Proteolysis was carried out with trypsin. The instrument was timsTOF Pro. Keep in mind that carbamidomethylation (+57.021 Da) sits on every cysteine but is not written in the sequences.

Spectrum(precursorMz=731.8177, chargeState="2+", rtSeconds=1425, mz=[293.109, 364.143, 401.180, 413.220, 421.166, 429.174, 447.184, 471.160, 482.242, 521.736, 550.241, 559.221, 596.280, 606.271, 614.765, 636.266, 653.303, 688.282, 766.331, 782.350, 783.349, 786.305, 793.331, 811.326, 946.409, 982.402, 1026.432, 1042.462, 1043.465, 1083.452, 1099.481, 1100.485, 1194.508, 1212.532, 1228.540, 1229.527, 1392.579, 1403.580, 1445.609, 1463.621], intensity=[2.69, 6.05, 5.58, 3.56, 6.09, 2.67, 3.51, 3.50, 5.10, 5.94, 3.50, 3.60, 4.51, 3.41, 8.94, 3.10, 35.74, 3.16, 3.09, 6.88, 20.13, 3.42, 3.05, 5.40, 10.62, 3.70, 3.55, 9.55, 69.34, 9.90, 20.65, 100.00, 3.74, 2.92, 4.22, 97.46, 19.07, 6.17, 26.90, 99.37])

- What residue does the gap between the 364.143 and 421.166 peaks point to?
  Spacing 57.023 -> glycine (G), residue mass 57.021.

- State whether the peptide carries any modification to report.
  No, none to report.

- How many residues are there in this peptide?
  It contains 13 residues.

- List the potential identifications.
  AYEGPYEGNGMFK (confidence 99%)

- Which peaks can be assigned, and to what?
  364.143 is b3; 421.166 is b4; 482.242 is y4; 521.736 is y9^2+; 550.241 is y10^2+; 596.280 is y5; 614.765 is y11^2+; 636.266 is y6-NH3; 653.303 is y6; 782.350 is y7; 1042.462 is y9; 1099.481 is y10; 1228.540 is y11

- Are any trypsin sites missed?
  There are none.